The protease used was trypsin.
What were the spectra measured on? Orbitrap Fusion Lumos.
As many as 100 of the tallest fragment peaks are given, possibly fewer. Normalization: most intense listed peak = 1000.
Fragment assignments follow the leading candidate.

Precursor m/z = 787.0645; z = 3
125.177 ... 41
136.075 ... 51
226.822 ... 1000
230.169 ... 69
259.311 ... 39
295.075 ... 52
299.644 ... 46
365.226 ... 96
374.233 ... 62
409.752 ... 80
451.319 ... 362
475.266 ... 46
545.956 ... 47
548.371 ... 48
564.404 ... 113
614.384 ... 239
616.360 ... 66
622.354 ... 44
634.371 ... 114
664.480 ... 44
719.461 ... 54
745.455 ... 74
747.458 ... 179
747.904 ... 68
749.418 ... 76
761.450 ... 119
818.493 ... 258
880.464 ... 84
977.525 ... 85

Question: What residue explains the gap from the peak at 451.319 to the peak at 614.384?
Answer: The spacing comes out at 163.065. That corresponds to tyrosine (Y), residue mass 163.063.

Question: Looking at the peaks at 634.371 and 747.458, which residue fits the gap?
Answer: Between the peaks lies a gap of 113.087, matching leucine or isoleucine (L/I), for which the residue mass is 113.084.

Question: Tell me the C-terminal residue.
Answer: Lysine [K].

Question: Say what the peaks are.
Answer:
| m/z | ion |
|---|---|
| 451.319 | y1 |
| 614.384 | y2 |
| 761.450 | y3 |
| 977.525 | y5 |
| 634.371 | b3 |
| 747.458 | b4 |
| 818.493 | b5 |
| 616.360 | b3-H2O |
| 719.461 | a4 |
| 136.075 | immonium Y |

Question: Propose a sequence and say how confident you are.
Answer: [+304.2071]-DITLAM[+15.9949]DC[+57.0215]AASEFYK[+304.2071] (99%)

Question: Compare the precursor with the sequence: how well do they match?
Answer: The error is -0.7 ppm, given a calculated m/z of 787.0650.

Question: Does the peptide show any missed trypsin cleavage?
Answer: The peptide contains none.